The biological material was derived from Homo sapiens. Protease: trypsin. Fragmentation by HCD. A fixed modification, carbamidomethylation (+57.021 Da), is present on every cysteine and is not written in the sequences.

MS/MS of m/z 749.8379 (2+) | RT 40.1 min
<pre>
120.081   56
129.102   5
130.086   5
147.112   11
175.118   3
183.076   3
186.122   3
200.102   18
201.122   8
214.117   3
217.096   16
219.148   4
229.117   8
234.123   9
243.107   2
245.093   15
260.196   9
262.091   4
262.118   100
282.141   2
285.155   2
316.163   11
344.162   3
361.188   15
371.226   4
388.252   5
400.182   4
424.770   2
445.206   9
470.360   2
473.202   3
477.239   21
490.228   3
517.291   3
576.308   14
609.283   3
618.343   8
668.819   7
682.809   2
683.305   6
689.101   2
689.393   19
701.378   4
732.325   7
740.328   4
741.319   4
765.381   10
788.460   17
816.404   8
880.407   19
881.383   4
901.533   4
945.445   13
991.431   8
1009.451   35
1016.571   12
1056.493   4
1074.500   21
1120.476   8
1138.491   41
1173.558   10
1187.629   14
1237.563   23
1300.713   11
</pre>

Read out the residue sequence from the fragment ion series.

The precursor sits at m/z 749.8379 with charge 2+, so the neutral mass is 1497.661 Da.

y ions: C-terminus first, starting mass water plus a proton (19.018):
y1 147.112: +128.094 = K
y2 260.196: +113.084 = L/I
y3 388.252: +128.056 = Q
y4 517.291: +129.039 = E
y5 618.343: +101.052 = T
y6 765.381: +147.038 = M(+15.99)
y7 880.407: +115.026 = D
y8 1009.451: +129.044 = E
y9 1138.491: +129.040 = E
y10 1237.563: +99.072 = V
Remainder from the last y ion to MH+: 261.11 = perhaps F + N (order unknown)

b series read N-terminus first; origin at a proton (1.007):
b2 262.118: +261.111 = perhaps F + N (order unknown)
b3 361.188: +99.070 = V
b4 490.228: +129.040 = E

Sequence with mass gaps: <gap 261.111>VEEDM[+15.9949]TEQLK. L = Leu or Ile.

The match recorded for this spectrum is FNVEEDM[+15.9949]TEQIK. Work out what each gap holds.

FN weighs 261.111, for the gap of 261.111.
The whole peptide comes to 1497.666 Da, against 1497.661 measured.

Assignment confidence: near certain
Matched peaks: imm. F (120.08); y_1-18 (129.10); y_1-17 (130.09); y_1 (147.11); internal NV-28 (186.12); internal VE-28 (201.12); internal NV (214.12); internal VE (229.12); a_2 (234.12); b_2-17 (245.09); y_2 (260.20); b_2 (262.12); b_3-17 (344.16); b_3 (361.19); y_3-17 (371.23); y_3 (388.25); b_4-17 (473.20); b_4 (490.23); y_4 (517.29); y_5 (618.34); y_6-64 (701.38); prec-17^2 (741.32); y_6 (765.38); y_7-64 (816.40); y_7 (880.41); y_8-64 (945.45); y_8-18 (991.43); y_8 (1009.45); y_9-18 (1120.48); y_9 (1138.49); y_10-64 (1173.56); y_10 (1237.56)